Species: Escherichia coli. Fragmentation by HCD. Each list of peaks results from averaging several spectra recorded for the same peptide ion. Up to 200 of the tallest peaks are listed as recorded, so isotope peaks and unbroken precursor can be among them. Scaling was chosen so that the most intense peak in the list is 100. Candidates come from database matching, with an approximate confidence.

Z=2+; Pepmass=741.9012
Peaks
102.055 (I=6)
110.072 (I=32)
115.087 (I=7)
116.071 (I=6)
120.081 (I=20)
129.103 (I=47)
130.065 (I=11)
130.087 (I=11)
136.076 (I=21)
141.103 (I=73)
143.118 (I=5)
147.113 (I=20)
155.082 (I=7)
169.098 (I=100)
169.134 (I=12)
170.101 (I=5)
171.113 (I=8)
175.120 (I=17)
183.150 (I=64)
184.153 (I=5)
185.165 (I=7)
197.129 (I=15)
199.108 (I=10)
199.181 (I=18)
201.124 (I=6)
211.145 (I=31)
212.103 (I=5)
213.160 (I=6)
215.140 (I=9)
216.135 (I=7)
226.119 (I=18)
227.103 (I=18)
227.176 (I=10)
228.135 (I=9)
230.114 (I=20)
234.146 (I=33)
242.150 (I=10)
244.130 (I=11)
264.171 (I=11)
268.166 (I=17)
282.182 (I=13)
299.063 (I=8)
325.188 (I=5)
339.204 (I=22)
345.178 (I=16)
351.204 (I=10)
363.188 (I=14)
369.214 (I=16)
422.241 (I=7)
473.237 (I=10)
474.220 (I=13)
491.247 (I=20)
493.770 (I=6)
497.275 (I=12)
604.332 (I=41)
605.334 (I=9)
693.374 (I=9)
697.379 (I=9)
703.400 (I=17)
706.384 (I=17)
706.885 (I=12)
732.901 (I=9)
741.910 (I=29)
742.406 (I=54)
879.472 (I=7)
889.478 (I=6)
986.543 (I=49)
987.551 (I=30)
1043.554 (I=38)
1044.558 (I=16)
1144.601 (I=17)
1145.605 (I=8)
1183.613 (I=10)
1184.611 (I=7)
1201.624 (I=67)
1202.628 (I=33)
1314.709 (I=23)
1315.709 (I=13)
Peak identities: 147.113 [y1 +K], 234.146 [y2 +S], 363.188 [y3 +E], 491.247 [y4 +Q], 604.332 [y5 +L], 703.400 [y6 +V], 889.478 [y7 +W], 493.770 [y8++ +P], 1043.554 [y9 +G], 1144.601 [y10 +T], 1201.624 [y11 +G], 1314.709 [y12 +I], 706.384 [y13++ +P], 169.098 [b2 +AP], 282.182 [b3 +I], 339.204 [b4 +G], 497.275 [b6 +TG], 879.472 [b9 +PWV], 129.103 [y1-H2O], 130.087 [y1-NH3], 216.135 [y2-H2O], 345.178 [y3-H2O], 473.237 [y4-H2O], 474.220 [y4-NH3], 1183.613 [y11-H2O], 697.379 [y13-H2O++], 264.171 [b3-H2O], 422.241 [b5-H2O], 141.103 [a2], 732.901 [prec-H2O++], 741.910 [prec++], 143.118 [internal IG-CO], 155.082 [internal GP], 171.113 [internal IG], 183.150 [internal PI-CO], 185.165 [internal VL-CO], 211.145 [internal PI], 213.160 [internal VL], 242.150 [internal LQ], 268.166 [internal PIG], 369.214 [internal PIGT], 102.055 [immonium E], 170.101 [b2 M+1], 184.153 [internal PI-CO M+1], 605.334 [y5 M+1], 706.885 [y13++ M+1], 1044.558 [y9 M+1], 1145.605 [y10 M+1], 1184.611 [y11-H2O M+1], 1202.628 [y11 M+1], 1315.709 [y12 M+1]
Peptide candidates:
* APIGTGPWVLQESK (0.99)
Modifications: none
Theoretical neutral mass: 1481.7878 Da
Explained intensity: 70%
Order not shown by the fragments: none